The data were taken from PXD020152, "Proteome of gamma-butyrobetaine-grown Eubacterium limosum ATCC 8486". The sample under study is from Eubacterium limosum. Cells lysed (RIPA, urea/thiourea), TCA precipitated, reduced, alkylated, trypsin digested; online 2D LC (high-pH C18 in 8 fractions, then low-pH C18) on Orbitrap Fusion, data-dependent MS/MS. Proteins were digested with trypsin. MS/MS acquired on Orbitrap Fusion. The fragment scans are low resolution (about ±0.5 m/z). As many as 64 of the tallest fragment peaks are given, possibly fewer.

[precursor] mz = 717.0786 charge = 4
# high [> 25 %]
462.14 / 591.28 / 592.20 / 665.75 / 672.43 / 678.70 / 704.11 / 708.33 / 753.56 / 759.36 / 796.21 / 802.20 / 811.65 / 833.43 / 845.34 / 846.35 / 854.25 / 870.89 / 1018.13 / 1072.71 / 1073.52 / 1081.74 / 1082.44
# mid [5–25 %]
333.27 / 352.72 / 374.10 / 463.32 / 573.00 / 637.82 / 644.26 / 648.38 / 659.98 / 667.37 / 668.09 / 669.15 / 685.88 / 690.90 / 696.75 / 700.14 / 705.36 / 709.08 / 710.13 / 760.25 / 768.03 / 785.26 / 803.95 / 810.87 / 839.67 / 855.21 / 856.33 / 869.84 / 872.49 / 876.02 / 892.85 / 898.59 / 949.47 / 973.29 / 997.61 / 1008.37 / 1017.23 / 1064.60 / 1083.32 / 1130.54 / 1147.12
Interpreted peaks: 333.27 (y3); 462.14 (y4); 591.28 (y5); 704.11 (y6); 352.72 (y6^2); 833.43 (y7); 810.87 (y14^2); 997.61 (y17^2); 644.26 (b6); 759.36 (b7); 872.49 (b8); 796.21 (b14^2); 1017.23 (b18^2); 1081.74 (b19^2); 845.34 (b22^3); 1130.54 (y10-NH3); 463.32 (y4 13C); 760.25 (b7 13C)
Match: EEAGEKDIPFESEEKENAELEEGTR - 0.99
Bond coverage: 10 of 24; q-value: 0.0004